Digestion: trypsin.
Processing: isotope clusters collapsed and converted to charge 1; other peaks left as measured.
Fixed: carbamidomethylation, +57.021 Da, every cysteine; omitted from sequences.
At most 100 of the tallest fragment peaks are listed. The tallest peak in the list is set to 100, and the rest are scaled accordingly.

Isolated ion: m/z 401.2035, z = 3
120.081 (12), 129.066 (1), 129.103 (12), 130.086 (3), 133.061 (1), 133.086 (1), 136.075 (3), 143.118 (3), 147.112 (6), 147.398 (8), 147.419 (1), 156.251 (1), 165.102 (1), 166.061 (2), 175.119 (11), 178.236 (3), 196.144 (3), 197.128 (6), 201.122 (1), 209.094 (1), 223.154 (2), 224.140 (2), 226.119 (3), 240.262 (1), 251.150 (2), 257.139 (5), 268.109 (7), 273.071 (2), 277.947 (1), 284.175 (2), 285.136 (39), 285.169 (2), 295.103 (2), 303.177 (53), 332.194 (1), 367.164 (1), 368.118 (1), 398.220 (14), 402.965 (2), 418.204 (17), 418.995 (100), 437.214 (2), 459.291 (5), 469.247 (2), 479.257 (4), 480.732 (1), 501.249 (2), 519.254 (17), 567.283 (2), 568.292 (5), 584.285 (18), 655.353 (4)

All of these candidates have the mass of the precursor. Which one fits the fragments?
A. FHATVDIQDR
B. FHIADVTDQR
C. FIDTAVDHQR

B fits best. How many b and y ions does each candidate match? 3 for A, 7 for B and 2 for C.

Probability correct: 99%
Peak labels: 303.177: y2 | 285.136: b2 | 584.285: b5 | 418.204: y3 | 519.254: y4 | 398.220: b3 | 120.081: Imm-F | 175.119: y1 | 257.139: a2 | 251.150: internal HI | 223.154: internal HI-CO | 437.214: internal HIAD | 285.169: y2-H2O | 501.249: y4-H2O | 201.122: internal VT